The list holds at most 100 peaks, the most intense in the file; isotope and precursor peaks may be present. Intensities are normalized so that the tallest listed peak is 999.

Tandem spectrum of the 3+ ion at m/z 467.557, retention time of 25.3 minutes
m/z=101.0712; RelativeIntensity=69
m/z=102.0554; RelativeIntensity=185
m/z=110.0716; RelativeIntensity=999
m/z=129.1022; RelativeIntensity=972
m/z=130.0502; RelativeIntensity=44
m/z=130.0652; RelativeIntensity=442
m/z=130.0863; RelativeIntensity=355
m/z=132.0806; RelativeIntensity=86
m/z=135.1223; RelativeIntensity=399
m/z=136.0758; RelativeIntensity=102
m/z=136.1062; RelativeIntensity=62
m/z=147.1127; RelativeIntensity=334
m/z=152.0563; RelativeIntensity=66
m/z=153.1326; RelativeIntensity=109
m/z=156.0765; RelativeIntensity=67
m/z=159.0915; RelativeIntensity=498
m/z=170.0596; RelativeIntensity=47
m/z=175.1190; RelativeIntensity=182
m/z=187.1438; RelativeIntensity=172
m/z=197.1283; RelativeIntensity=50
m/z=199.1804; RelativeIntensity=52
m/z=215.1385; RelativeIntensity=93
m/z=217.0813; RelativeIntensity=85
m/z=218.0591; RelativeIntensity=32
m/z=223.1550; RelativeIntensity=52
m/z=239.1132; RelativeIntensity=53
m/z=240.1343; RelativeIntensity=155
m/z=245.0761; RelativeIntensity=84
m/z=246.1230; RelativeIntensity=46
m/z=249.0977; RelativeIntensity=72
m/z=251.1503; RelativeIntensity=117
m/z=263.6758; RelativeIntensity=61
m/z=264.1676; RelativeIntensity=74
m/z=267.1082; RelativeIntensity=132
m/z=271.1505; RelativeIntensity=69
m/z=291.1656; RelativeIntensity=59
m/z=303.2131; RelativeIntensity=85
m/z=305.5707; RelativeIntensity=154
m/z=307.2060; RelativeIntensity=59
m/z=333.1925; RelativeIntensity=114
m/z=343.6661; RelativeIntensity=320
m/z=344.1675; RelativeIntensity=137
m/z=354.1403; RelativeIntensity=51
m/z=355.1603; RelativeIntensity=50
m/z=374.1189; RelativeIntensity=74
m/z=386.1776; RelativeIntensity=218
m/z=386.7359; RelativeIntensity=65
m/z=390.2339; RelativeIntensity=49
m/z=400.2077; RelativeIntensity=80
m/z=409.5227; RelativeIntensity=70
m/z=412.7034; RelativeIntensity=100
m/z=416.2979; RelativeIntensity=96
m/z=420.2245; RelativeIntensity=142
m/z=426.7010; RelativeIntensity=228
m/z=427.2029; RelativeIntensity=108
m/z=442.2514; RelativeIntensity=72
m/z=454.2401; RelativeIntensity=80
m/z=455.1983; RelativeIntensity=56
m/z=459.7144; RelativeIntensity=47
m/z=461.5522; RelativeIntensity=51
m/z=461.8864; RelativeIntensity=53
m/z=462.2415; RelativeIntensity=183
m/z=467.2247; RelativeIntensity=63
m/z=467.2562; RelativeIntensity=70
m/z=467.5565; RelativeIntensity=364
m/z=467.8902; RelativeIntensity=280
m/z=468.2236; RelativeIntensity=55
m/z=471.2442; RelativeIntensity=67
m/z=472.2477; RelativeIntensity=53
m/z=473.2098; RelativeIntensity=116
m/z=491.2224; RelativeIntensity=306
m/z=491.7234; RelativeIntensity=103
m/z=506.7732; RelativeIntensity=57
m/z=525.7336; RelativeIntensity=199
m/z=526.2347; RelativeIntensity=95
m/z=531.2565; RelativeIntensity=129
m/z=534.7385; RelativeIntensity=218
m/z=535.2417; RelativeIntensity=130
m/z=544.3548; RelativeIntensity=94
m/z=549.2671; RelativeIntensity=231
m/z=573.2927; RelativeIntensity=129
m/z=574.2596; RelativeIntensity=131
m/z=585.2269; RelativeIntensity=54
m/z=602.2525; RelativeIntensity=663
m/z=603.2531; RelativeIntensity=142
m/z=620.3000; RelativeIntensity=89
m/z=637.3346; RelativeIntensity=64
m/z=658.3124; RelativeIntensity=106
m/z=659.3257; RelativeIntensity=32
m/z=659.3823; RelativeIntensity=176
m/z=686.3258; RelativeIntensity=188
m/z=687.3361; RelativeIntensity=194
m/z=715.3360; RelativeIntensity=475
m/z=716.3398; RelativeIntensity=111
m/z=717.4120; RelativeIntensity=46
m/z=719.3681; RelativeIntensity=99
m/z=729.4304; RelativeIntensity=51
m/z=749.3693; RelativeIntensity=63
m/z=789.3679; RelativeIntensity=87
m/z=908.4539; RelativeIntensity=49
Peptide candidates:
  RNDSELHESWK [99%]
Modifications: none
Share of listed intensity explained: 64%
Protein: Titin (Ttn, A2ASS6)
Species: Mus musculus
Precursor neutral mass: 1399.649 Da
Fragment matches: 147.1127 = y1 +K, 333.1925 = y2 +W, 420.2245 = y3 +S, 549.2671 = y4 +E, 686.3258 = y5 +H, 343.6661 = y5++, 400.2077 = y6++ +L, 271.1505 = b2 +RN, 386.1776 = b3 +D, 473.2098 = b4 +S, 602.2525 = b5 +E, 715.3360 = b6 +L, 426.7010 = b7++ +H, 491.2224 = b8++ +E, 534.7385 = b9++ +S, 129.1022 = y1-H2O, 130.0863 = y1-NH3, 531.2565 = y4-H2O, 455.1983 = b4-H2O, 585.2269 = b5-NH3, 525.7336 = b9-H2O++, 574.2596 = a5, 461.5522 = precursor-H2O+++, 467.5565 = precursor+++, 217.0813 = internal-SE, 223.1550 = internal-LH-CO, 239.1132 = internal-HE-CO, 249.0977 = internal-HE-H2O, 251.1503 = internal-LH, 267.1082 = internal-HE, 354.1403 = internal-HES, 467.2247 = internal-SELH, 102.0554 = imm(E), 110.0716 = imm(H), 159.0915 = imm(W), 344.1675 = y5++ isotope, 427.2029 = b7++ isotope, 461.8864 = precursor-H2O+++ isotope, 467.8902 = precursor+++ isotope, 468.2236 = precursor+++ 2nd isotope, 491.7234 = b8++ isotope, 526.2347 = b9-H2O++ isotope, 535.2417 = b9++ isotope, 603.2531 = b5 isotope, 716.3398 = b6 isotope

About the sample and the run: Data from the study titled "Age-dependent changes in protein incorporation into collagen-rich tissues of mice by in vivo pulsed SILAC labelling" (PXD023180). The origin of the sample is Mus musculus. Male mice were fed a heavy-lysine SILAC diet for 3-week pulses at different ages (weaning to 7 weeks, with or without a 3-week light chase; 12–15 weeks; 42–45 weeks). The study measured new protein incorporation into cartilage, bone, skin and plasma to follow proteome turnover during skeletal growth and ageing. Experimental condition: treatment: pulsed SILAC heavy lysine diet. The protein sample was treated with trypsin for digestion. Fragmentation method: HCD.